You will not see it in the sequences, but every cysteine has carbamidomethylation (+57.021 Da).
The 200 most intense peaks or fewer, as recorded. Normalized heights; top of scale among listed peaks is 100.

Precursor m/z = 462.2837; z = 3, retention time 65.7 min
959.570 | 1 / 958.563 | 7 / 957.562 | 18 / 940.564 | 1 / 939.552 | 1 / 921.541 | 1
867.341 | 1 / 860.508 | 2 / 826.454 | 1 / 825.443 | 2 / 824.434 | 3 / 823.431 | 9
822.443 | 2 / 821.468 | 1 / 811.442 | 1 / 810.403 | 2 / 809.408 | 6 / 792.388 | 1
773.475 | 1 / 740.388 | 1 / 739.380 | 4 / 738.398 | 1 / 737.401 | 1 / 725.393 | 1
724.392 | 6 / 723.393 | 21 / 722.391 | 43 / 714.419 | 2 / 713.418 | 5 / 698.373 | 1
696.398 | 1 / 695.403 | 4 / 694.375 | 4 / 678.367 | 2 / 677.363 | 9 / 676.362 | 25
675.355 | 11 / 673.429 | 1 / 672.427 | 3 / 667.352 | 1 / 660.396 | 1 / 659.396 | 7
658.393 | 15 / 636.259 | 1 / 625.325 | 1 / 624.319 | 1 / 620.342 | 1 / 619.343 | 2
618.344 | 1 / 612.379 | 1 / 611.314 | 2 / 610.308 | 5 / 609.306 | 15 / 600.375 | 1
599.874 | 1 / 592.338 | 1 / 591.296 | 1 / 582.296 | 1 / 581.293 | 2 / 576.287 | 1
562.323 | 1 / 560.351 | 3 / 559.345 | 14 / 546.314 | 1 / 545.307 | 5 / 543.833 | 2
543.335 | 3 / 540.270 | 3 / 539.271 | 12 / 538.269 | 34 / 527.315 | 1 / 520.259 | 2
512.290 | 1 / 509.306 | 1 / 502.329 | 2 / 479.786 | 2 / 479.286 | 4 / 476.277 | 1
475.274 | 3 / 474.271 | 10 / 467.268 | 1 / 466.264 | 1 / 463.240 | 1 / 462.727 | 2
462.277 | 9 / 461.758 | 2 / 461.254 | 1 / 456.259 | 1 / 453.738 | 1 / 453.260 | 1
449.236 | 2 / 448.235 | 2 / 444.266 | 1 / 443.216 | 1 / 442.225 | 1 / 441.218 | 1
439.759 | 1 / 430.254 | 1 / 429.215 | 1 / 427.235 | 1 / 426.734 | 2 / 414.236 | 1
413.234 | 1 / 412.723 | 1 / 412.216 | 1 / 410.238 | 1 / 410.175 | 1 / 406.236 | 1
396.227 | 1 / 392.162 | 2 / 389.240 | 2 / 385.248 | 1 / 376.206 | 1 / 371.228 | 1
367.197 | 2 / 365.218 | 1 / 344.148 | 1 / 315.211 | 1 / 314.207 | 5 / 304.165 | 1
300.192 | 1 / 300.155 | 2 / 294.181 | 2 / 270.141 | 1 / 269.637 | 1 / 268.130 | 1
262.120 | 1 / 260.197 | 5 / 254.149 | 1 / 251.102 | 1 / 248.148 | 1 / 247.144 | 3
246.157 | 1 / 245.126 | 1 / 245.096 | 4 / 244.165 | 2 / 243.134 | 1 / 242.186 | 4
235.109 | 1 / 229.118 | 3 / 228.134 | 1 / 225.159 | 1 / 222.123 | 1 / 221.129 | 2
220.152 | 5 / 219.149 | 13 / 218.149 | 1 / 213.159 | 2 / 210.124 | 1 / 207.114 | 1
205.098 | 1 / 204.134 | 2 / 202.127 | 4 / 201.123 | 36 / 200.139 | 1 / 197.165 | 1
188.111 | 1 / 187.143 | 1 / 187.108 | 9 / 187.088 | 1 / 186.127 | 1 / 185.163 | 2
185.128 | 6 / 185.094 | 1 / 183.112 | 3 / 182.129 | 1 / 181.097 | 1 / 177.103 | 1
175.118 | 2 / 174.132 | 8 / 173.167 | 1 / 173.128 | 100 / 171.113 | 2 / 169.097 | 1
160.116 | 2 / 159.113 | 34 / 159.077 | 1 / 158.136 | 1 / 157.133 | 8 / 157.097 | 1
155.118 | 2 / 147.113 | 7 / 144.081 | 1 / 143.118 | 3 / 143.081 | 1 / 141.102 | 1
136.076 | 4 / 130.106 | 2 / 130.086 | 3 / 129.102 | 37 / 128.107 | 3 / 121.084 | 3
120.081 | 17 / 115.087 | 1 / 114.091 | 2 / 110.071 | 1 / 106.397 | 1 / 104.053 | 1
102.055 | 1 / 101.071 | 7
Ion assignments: 129.102 -> y1-H2O; 159.113 -> a2; 957.562 -> y9; 559.345 -> y5; 187.108 -> b2; 958.563 -> y9 iso1; 147.113 -> y1; 260.197 -> y2; 713.418 -> b7; 242.186 -> y2-H2O; 695.403 -> b7-H2O; 479.286 -> y9++; 672.427 -> y6; 560.351 -> y5 iso1; 543.335 -> y10++; 130.086 -> y1-NH3; 714.419 -> b7 iso1; 160.116 -> a2 iso1; 479.786 -> y9++ iso1; 389.240 -> y3; 502.329 -> y4; 543.833 -> y10++ iso1; 130.106 -> y1-H2O iso1; 860.508 -> y8; 939.552 -> y9-H2O; 102.055 -> imm(E); 599.874 -> y11++; 959.570 -> y9 iso2; 612.379 -> b6; 371.228 -> y3-H2O; 773.475 -> y7; 673.429 -> y6 iso1; 600.375 -> y11++ iso1; 300.192 -> b3; 188.111 -> b2 iso1; 169.097 -> b2-H2O
Sequences that fit:
1. SVIKPSTLGLELK (0.99)
Modifications: none
Error: -3.2 ppm
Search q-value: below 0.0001
Observed mass: 1383.829 Da
Another precursor seems to contribute: TVLAPM(+15.99)FK (2+, m/z 461.76): 201.123 -> b2; 294.181 -> y2; 314.207 -> b3; 385.248 -> b4; 441.218 -> y3; 538.269 -> y4; 609.306 -> y5; 722.391 -> y6

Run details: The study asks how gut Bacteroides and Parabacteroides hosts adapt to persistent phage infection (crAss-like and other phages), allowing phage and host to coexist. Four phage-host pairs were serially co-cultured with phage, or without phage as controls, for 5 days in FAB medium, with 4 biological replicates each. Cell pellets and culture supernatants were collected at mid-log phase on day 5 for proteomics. Proteins were digested with trypsin. Fragmentation was carried out by HCD, with Orbitrap Exploris 480 as the instrument.